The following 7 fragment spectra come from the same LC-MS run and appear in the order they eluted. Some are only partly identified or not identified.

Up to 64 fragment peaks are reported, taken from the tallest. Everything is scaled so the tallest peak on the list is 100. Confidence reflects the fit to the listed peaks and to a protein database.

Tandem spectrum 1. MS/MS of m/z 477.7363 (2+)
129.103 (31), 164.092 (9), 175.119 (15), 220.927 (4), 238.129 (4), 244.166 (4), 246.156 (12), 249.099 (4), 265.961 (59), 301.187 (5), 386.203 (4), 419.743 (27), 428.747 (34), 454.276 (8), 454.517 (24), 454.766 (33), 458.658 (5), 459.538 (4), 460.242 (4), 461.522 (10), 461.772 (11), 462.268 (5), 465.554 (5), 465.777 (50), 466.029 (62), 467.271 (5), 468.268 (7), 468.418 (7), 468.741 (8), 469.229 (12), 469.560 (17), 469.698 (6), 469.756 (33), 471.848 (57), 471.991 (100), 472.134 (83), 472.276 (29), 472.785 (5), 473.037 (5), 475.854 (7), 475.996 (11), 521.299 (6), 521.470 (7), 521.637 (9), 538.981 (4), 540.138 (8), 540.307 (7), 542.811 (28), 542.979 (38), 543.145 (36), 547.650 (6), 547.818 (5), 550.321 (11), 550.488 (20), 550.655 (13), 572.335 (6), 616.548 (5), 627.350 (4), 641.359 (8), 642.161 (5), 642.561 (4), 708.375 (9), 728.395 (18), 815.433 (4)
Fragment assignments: 175.119 [y1] | 246.156 [y2] | 469.229 [prec-NH3²⁺]
Best hit: KMC[Carbamidomethyl]AFAAR
Estimated confidence: 0.90
Modified residues: carbamidomethylation on C3
Precursor error: +0.5 ppm
Matched intensity: 4%

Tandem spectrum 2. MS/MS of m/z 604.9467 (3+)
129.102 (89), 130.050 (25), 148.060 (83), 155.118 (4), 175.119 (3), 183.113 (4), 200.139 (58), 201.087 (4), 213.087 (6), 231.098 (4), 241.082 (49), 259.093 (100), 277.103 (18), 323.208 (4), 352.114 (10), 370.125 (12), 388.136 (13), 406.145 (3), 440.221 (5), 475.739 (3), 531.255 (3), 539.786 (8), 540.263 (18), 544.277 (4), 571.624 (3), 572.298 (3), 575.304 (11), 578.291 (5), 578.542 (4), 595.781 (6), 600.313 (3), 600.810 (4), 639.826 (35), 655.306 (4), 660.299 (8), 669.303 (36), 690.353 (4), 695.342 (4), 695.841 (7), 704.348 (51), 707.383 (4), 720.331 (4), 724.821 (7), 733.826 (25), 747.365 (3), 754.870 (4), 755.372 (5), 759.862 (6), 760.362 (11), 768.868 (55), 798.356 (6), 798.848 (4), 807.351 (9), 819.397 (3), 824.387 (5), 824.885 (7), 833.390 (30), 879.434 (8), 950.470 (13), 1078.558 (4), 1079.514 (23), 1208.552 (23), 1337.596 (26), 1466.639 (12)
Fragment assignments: 148.060 [y1] | 277.103 [y2] | 406.145 [y3] | 807.351 [y15²⁺] | 200.139 [b2] | 1078.558 [b11] | 539.786 [b11²⁺] | 575.304 [b12²⁺] | 639.826 [b13²⁺] | 704.348 [b14²⁺] | 768.868 [b15²⁺] | 833.390 [b16²⁺] | 130.050 [y1-H2O] | 259.093 [y2-H2O] | 388.136 [y3-H2O] | 183.113 [b2-NH3] | 695.342 [b14-H2O²⁺] | 695.841 [b14-NH3²⁺] | 759.862 [b15-H2O²⁺] | 760.362 [b15-NH3²⁺] | 824.387 [b16-H2O²⁺] | 201.087 [internal-AE] | 323.208 [internal-KPP] | 824.885 [b16-H2O²⁺+i]
Best hit: AKPPKQQGAGDAEEEEE
Estimated confidence: 0.90
Modified residues: none
Precursor error: +0.5 ppm
Matched intensity: 55%

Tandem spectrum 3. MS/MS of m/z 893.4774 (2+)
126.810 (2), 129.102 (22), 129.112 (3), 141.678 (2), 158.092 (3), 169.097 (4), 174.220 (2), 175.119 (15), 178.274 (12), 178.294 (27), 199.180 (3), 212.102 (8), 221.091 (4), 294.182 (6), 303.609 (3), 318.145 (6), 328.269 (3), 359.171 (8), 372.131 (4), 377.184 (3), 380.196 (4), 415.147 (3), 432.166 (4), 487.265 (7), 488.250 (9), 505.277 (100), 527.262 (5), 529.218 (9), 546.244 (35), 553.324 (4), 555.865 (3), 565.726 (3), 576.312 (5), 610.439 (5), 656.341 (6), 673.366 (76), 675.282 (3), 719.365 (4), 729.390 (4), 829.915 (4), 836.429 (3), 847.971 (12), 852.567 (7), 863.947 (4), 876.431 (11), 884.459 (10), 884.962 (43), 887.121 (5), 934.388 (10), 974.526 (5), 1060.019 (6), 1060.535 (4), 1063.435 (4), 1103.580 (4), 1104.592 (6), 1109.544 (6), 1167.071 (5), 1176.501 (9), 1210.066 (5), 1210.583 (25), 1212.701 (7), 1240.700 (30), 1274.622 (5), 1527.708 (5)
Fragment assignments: 175.119 [y1] | 546.244 [y4] | 675.282 [y5] | 934.388 [y7] | 1063.435 [y8] | 1176.501 [y9] | 610.439 [b5] | 852.567 [b7] | 1240.700 [b10] | 158.092 [y1-NH3] | 432.166 [y3-NH3] | 529.218 [y4-NH3] | 884.459 [prec-H2O²⁺] | 884.962 [prec-NH3²⁺] | 372.131 [internal-PNC[Carbamidomethyl]] | 129.112 [imm(R)]
Best hit: KIVLRLEC[Carbamidomethyl]VEPNC[Carbamidomethyl]R
Estimated confidence: 0.90
Modified residues: carbamidomethylation on C8 and carbamidomethylation on C13
Precursor error: +0.7 ppm
Matched intensity: 29%

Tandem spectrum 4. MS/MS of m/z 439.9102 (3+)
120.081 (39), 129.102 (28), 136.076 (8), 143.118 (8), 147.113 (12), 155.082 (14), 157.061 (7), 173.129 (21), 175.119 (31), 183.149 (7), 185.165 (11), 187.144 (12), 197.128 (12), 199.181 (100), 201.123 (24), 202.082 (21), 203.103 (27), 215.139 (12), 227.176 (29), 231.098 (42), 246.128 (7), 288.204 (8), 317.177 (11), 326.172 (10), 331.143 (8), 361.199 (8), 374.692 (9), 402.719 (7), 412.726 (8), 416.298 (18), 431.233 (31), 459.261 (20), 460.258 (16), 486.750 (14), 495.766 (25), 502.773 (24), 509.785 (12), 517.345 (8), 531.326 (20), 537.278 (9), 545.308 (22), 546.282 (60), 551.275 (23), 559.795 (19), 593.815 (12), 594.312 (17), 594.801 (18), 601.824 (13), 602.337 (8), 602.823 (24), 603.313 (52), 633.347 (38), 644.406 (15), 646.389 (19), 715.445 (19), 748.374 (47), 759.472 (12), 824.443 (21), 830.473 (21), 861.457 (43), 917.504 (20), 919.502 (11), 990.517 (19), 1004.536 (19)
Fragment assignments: 175.119 [y1] | 361.199 [y2] | 633.347 [y5] | 317.177 [y5²⁺] | 748.374 [y6] | 374.692 [y6²⁺] | 861.457 [y7] | 431.233 [y7²⁺] | 546.282 [y9²⁺] | 602.823 [y10²⁺] | 227.176 [b2] | 486.750 [y8-H2O²⁺] | 537.278 [y9-H2O²⁺] | 593.815 [y10-H2O²⁺] | 594.312 [y10-NH3²⁺] | 199.181 [a2]
Best hit: ILTELDGSKWR
Estimated confidence: 0.99
Modified residues: none
Precursor error: -0.1 ppm
Matched intensity: 37%

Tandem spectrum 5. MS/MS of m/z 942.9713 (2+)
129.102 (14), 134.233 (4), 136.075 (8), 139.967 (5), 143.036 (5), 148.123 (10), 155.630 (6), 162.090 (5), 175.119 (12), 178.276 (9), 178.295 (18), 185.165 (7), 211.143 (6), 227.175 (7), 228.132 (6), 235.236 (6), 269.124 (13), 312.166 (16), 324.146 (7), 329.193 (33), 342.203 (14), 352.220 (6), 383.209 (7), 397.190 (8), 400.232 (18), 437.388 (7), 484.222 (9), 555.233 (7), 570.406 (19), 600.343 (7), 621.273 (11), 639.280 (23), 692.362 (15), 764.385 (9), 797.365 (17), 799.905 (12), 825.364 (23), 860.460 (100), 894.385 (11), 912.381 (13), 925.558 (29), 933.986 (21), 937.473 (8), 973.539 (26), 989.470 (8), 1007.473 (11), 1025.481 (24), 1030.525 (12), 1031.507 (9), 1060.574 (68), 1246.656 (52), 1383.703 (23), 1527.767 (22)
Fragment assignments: 175.119 [y1] | 329.193 [y3] | 400.232 [y4] | 600.343 [y6] | 860.460 [y8] | 973.539 [y9] | 1060.574 [y10] | 1246.656 [y11] | 1383.703 [y12] | 692.362 [y12²⁺] | 1527.767 [y14] | 764.385 [y14²⁺] | 799.905 [y15²⁺] | 639.280 [b8] | 825.364 [b9] | 912.381 [b10] | 1025.481 [b11] | 312.166 [y3-NH3] | 383.209 [y4-NH3] | 269.124 [b4-H2O] | 397.190 [b6-H2O] | 484.222 [b7-H2O] | 621.273 [b8-H2O] | 894.385 [b10-H2O] | 1007.473 [b11-H2O] | 797.365 [a9] | 211.143 [internal-LP] | 324.146 [internal-HW] | 136.075 [imm(Y)]
Best hit: GGTAAGSHWSLPYSLAPGR
Estimated confidence: 0.99
Modified residues: none
Precursor error: +0.1 ppm
Matched intensity: 71%

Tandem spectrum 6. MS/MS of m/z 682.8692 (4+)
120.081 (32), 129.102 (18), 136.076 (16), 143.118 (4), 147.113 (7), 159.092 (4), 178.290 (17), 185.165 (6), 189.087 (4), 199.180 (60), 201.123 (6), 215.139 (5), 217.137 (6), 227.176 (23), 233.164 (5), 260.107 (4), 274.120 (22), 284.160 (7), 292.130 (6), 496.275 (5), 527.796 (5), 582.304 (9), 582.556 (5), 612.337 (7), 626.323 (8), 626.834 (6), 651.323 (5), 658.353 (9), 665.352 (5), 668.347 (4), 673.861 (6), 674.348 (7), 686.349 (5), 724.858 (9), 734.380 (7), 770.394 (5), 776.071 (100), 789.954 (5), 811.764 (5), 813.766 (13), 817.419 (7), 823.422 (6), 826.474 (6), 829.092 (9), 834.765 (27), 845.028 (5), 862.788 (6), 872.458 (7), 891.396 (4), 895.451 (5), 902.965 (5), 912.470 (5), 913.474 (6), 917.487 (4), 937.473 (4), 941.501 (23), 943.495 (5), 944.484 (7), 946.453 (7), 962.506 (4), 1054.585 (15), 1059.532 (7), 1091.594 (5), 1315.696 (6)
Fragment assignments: 147.113 [y1] | 612.337 [y5] | 826.474 [y7] | 941.501 [y8] | 1054.585 [y9] | 527.796 [y9²⁺] | 1315.696 [y11] | 658.353 [y11²⁺] | 944.484 [y16²⁺] | 734.380 [y19³⁺] | 834.765 [y22³⁺] | 626.323 [y22⁴⁺] | 872.458 [y23³⁺] | 227.176 [b2] | 129.102 [y1-H2O] | 199.180 [a2] | 120.081 [imm(F)]
Best hit: IISTLANKSDEIQNFIDTLNHTLK
Estimated confidence: 0.90
Modified residues: none
Precursor error: +1.2 ppm
Matched intensity: 40%

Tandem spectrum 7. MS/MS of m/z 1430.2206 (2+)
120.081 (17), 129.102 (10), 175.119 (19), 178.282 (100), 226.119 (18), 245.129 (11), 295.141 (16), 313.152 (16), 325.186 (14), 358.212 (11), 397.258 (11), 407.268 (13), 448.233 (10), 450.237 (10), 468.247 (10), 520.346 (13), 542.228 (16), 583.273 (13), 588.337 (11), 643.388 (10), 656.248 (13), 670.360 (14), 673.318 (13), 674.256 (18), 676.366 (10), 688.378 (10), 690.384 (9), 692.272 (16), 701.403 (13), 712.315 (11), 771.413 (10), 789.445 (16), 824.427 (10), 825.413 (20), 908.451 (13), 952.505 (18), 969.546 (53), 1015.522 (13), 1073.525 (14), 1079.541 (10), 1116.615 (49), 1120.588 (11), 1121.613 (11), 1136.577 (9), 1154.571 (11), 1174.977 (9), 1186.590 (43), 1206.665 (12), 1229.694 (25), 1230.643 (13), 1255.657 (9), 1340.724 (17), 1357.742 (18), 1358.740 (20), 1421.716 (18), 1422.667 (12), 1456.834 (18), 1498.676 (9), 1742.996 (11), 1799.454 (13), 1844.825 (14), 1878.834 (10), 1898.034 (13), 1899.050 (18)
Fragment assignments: 1154.571 [y10] | 673.318 [b6] | 129.102 [y1-H2O] | 1136.577 [y10-H2O] | 542.228 [b5-H2O] | 1421.716 [prec-NH3²⁺] | 120.081 [imm(F)]
Best hit: [Acetyl]-MEVTGISAPTVMVFISSSLNSFRSEK
Estimated confidence: 0.60

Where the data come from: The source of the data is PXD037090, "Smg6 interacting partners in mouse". The sample was prepared from Mus musculus. The study asks how the NMD endonuclease SMG6 acts in male germ cells and whether it links to the chromatoid body and the piRNA pathway. Testis lysates from adult mice were immunoprecipitated with anti-SMG6, anti-SMG7 or rabbit IgG control, and the bound proteins were identified by mass spectrometry. The sample: material: chromatoid body from testis; genotype: Smg6 germ-cell conditional knockout (Ngn3-Cre); extract: DDX4 immunoprecipitation (chromatoid body isolation). The protease used was trypsin. Setup: LTQ Orbitrap Elite, HCD.